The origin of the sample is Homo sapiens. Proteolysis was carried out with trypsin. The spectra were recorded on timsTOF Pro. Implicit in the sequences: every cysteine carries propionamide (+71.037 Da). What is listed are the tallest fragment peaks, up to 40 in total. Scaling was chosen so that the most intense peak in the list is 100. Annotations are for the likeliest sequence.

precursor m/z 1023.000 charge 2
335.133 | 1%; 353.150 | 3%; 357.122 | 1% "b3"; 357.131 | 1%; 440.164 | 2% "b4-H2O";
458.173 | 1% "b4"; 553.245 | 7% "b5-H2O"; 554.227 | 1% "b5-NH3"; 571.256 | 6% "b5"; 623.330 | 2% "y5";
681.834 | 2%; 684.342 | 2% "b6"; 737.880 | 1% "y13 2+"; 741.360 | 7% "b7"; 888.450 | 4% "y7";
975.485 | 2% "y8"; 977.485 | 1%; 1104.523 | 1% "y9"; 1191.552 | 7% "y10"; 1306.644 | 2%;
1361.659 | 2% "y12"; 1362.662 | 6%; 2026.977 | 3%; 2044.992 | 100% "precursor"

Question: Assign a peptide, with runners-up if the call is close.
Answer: (-17.03)-QACTLLGISESHQMGIFR (near certain)

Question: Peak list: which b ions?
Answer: b3, b4, b5, b6 and b7.

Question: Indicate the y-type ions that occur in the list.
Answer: y5, y7, y8, y9, y10, y12 and y13.